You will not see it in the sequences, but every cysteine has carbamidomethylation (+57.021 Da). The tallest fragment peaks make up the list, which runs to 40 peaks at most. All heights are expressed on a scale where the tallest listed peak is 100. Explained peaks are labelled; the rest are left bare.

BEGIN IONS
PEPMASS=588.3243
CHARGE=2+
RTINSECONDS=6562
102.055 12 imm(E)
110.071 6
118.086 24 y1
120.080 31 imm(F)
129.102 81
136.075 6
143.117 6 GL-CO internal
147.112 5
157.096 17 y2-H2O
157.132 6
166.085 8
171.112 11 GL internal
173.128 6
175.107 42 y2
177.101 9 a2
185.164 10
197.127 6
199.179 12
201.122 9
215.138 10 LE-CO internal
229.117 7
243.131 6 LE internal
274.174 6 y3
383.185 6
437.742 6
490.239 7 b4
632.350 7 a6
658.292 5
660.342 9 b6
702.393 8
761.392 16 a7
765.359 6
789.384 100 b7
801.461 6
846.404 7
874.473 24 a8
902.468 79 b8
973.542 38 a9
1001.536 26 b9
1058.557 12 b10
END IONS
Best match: GFERGLELVGV, 0.99
Modifications: none
Formula: C53H86N14O16
Matched intensity: 70%
Backbone bonds with an ion: 6 of 10
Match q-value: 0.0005
Protein: Large ribosomal subunit protein uL6 (rplF, P46898)
Taxon: Bacillus subtilis
Precursor neutral mass: 1174.634 Da
Specificity: one end was not made by the enzyme

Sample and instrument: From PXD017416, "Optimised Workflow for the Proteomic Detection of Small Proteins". The biological source of the sample is Bacillus subtilis subsp. subtilis str. 168. Sample details: strain: 168 trp+; material: cells (intracellular proteins); extract: Lys-C digest; method: Q Exactive, HCD. Ions fragmented via HCD.